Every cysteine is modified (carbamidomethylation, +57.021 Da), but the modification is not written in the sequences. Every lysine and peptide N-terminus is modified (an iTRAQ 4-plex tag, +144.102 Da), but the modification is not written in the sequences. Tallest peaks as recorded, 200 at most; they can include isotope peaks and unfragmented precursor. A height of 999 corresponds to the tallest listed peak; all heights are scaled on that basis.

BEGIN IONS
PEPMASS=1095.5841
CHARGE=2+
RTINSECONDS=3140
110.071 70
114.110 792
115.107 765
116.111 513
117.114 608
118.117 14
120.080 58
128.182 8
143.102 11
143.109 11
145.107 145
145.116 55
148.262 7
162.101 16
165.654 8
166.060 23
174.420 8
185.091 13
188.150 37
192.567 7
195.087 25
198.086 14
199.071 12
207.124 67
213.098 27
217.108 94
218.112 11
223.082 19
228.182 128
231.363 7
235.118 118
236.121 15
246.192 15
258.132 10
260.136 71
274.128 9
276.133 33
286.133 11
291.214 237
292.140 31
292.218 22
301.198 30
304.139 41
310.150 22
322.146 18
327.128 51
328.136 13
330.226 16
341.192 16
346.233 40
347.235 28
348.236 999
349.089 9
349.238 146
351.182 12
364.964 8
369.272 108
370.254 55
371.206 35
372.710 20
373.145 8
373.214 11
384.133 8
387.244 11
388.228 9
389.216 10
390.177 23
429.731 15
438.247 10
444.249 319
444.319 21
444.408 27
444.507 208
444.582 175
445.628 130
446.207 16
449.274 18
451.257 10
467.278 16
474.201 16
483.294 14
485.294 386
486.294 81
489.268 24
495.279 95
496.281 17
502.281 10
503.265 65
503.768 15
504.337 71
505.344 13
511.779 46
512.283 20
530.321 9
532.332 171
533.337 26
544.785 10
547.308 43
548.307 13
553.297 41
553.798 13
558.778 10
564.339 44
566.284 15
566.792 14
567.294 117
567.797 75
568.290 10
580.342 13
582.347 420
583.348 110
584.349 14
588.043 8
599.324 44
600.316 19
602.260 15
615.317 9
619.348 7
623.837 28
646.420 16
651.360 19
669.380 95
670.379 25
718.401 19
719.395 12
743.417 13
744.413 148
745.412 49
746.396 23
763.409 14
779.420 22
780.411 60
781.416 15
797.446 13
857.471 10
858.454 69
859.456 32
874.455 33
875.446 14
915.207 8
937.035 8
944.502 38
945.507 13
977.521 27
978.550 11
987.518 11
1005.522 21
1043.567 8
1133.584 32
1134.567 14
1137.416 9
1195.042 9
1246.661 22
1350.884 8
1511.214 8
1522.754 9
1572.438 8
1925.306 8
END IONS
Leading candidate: DKPDNFQLFQSPHGK
Reliability: high
PTMs: only the fixed ones
Formula: C91[13C]9H152N25[15N]3O27
Precursor mass error: -2.7 ppm
Intensity explained: 74%
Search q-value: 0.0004
Protein: Serotransferrin (TF, Q29443)
Taxon: Bos taurus
Peak assignments: 291.214 is y1, 348.236 is y2, 485.294 is y3, 582.347 is y4, 669.380 is y5, 797.446 is y6, 944.502 is y7, 260.136 is b1, 532.332 is b2, 744.413 is b4, 858.454 is b5, 1005.522 is b6, 1133.584 is b7, 567.294 is b7^2, 1246.661 is b8, 623.837 is b8^2, 330.226 is y2-H2O, 467.278 is y3-H2O, 564.339 is y4-H2O, 779.420 is y6-H2O, 780.411 is y6-NH3, 987.518 is b6-H2O, 558.778 is b7-NH3^2, 615.317 is b8-NH3^2, 504.337 is a2, 977.521 is a6, 185.091 is internal SP, 195.087 is internal HG, 207.124 is internal PH-CO, 235.118 is internal PH, 276.133 is internal FQ, 292.140 is internal PHG, 304.139 is internal SPH-H2O, 322.146 is internal SPH, 327.128 is internal PDN, 370.254 is internal KP, 389.216 is internal FQL, 390.177 is internal NFQ, 474.201 is internal PDNF, 503.265 is internal NFQL, 599.324 is internal KPDN, 602.260 is internal PDNFQ, 110.071 is imm. H, 120.080 is imm. F, 145.107 is tag ion, 114.110 is tag reporter, 115.107 is tag reporter, 116.111 is tag reporter, 117.114 is tag reporter, 118.117 is tag reporter isotope, 236.121 is internal PH isotope, 292.218 is y1 isotope, 328.136 is internal PDN isotope, 349.238 is y2 isotope, 486.294 is y3 isotope, 505.344 is a2 isotope, 533.337 is b2 isotope, 567.797 is b7^2 isotope, 568.290 is b7^2 2nd isotope, 583.348 is y4 isotope, 584.349 is y4 2nd isotope, 670.379 is y5 isotope, 745.412 is b4 isotope, 781.416 is y6-NH3 isotope, 859.456 is b5 isotope, 945.507 is y7 isotope

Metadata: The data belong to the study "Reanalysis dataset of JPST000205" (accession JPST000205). The specimen is from Homo sapiens. Quantitative proteomics comparing a metastatic clone of the colorectal cancer cell line HCT116 with its non-metastatic parent clone. Samples were iTRAQ 4-plex labelled (metastatic: 116/117. Sample details: strain: HCT116; material: cells; health: colorectal cancer; itraq mix: metastatic clone (116, 117) vs non-metastatic parent clone (114, 115). Peptides were produced with trypsin as the protease. Data acquired on LTQ Orbitrap Velos.